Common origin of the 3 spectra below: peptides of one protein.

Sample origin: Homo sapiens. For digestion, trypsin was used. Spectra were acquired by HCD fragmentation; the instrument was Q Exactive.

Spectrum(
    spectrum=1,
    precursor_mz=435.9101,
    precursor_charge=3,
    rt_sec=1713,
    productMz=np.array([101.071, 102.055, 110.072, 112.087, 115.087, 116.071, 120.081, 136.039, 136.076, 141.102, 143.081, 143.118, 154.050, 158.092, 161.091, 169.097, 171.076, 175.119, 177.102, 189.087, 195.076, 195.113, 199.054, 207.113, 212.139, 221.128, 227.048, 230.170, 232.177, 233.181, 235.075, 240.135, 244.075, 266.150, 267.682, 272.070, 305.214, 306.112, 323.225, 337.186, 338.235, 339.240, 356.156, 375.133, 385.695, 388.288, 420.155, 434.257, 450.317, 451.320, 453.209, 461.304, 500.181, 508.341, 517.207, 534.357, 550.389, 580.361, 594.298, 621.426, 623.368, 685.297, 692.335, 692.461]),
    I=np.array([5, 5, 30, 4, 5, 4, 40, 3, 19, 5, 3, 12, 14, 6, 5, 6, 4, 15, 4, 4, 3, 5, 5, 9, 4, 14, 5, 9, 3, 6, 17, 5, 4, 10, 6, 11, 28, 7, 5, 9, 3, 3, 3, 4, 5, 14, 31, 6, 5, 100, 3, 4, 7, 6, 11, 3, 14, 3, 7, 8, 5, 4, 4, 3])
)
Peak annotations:
m/z 451.320: y1 +K(tmtpro)
m/z 550.389: y2 +V
m/z 621.426: y3 +A
m/z 692.461: y4 +A
m/z 235.075: b2 +SM(ox)
m/z 306.112: b3 +A
m/z 420.155: b4 +N
m/z 517.207: b5 +P
m/z 685.297: b7 +PA
m/z 171.076: b2-CH4SO
m/z 356.156: b4-CH4SO
m/z 453.209: b5-CH4SO
m/z 500.181: b5-NH3
m/z 692.335: b8-CH4SO
m/z 240.135: int PAA
m/z 266.150: int PPA
m/z 337.186: int PPAA
m/z 305.214: tag ion
Peptide: SM(ox)ANPPAAVK(tmtpro) (confidence 99%)

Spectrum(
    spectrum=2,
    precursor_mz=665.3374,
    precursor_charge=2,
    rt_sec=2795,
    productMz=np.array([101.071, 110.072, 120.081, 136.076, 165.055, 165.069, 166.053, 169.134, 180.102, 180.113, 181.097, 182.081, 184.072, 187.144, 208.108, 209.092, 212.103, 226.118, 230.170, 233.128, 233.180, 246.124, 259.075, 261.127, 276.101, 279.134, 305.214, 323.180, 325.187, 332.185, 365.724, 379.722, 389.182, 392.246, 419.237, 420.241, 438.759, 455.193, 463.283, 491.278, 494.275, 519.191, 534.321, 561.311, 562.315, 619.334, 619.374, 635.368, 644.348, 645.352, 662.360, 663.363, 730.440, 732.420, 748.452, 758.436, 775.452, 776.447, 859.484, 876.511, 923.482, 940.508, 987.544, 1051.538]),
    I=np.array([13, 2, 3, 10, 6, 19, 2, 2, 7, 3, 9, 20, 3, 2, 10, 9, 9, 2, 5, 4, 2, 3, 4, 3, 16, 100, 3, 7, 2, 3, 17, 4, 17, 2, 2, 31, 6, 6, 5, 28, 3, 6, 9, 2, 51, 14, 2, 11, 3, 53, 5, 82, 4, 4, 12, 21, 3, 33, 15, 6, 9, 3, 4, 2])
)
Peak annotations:
m/z 182.081: y1 +Y
m/z 279.134: y2 +P
m/z 420.241: b1 +(tmtpro)-D
m/z 491.278: b2 +A
m/z 562.315: b3 +A
m/z 663.363: b4 +T
m/z 776.447: b5 +I
m/z 923.482: b6 +M(ox)
m/z 1051.538: b7 +Q
m/z 389.182: y3-H2O
m/z 645.352: b4-H2O
m/z 758.436: b5-H2O
m/z 859.484: b6-CH4SO
m/z 987.544: b7-CH4SO
m/z 392.246: a1
m/z 463.283: a2
m/z 534.321: a3
m/z 635.368: a4
m/z 748.452: a5
m/z 226.118: int QP
m/z 261.127: int IM(ox)
m/z 276.101: int M(ox)Q
m/z 101.071: Q immonium
m/z 136.076: Y immonium
m/z 305.214: tag ion
Peptide: (tmtpro)-DAATIM(ox)QPY (confidence 99%)

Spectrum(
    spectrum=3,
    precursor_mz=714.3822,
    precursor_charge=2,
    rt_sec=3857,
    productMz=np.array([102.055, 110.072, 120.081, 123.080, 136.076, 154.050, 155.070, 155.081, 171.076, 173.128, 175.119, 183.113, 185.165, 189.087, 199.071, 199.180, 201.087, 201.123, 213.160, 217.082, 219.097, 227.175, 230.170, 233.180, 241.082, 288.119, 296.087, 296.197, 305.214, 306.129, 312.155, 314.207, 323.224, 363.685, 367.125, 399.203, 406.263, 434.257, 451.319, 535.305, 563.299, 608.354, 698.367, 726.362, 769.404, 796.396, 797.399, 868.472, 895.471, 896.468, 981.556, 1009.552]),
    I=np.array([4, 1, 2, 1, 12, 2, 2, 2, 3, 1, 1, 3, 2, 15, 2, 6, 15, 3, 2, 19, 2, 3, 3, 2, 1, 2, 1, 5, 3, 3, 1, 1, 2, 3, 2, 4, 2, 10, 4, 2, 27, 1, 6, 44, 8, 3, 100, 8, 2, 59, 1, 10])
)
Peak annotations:
m/z 219.097: y2 +EA
m/z 306.129: y3 +S
m/z 434.257: b1 +(tmtpro)-E
m/z 563.299: b2 +E
m/z 726.362: b3 +Y
m/z 797.399: b4 +A
m/z 896.468: b5 +V
m/z 1009.552: b6 +L
m/z 201.087: y2-H2O
m/z 288.119: y3-H2O
m/z 406.263: a1
m/z 535.305: a2
m/z 698.367: a3
m/z 769.404: a4
m/z 868.472: a5
m/z 981.556: a6
m/z 173.128: int IS-CO
m/z 183.113: int IS-H2O
m/z 185.165: int VL-CO
m/z 189.087: int SE-CO
m/z 199.071: int SE-H2O
m/z 199.180: int LI-CO
m/z 201.123: int IS
m/z 213.160: int VL
m/z 217.082: int SE
m/z 227.175: int LI
m/z 296.197: int LIS-H2O
m/z 314.207: int LIS
m/z 102.055: E immonium
m/z 136.076: Y immonium
m/z 305.214: tag ion
Peptide: (tmtpro)-EEYAVLISEA (confidence 99%)

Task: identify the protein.
Cytoplasmic dynein 1 heavy chain 1 (DYNC1H1, Q14204).